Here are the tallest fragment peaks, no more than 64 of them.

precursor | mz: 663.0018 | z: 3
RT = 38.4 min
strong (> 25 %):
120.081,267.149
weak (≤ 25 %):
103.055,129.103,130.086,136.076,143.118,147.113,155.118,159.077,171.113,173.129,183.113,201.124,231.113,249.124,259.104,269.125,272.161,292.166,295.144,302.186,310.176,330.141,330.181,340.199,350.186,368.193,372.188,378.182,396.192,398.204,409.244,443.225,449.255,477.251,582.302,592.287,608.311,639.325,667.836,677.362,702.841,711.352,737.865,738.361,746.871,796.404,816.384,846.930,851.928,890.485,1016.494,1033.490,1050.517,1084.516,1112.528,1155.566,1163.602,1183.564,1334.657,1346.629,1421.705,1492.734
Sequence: FFTVASGNLC(cam)GRPGNVYK
Posterior probability: 99%
Mods: carbamidomethylation on C10; Theoretical neutral mass: 1985.9782 Da; Precursor mass error: +2.7 ppm; Matched intensity: 90%; Backbone bonds with an ion: 13 of 17; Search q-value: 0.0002
Fragment matches: 120.08 Imm-F | 129.10 y1-H2O | 130.09 y1-NH3 | 136.08 Imm-Y | 143.12 internal-VA-CO | 147.11 y1 | 159.08 internal-AS | 171.11 internal-VA | 173.13 internal-TV-CO | 183.11 internal-TV-H2O | 201.12 internal-TV | 231.11 internal-FT-H2O | 249.12 internal-FT | 259.10 internal-SGN | 267.15 a2 | 269.13 internal-PGN | 272.16 internal-TVA | 292.17 y2-H2O | 295.14 b2 | 310.18 y2 | 330.14 internal-ASGN | 368.19 a3 | 372.19 internal-SGNL | 378.18 b3-H2O | 396.19 b3 | 409.24 y3 | 477.25 b4-H2O | 582.30 y10 2+ | 639.33 y11 2+ | 667.84 y12 2+ | 677.36 y6 | 702.84 y13-NH3 2+ | 711.35 y13 2+ | 737.87 y14-H2O 2+ | 738.36 y14-NH3 2+ | 746.87 y14 2+ | 796.40 y15 2+ | 846.93 y16 2+ | 890.49 y8 | 1033.49 y9-NH3 | 1050.52 y9 | 1163.60 y10 | 1334.66 y12 | 1421.71 y13 | 1492.73 y14

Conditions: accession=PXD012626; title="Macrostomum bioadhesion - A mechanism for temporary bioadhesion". Organism of origin: Macrostomum lignano. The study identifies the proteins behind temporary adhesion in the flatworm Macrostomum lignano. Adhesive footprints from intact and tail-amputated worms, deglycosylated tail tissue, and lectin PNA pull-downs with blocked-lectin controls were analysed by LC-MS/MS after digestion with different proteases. Sample conditions: strain: DV1; material: tail tissue; extract: deglycosylated. Digestion protease: trypsin. Fragmentation was carried out by HCD, with Q Exactive as the instrument.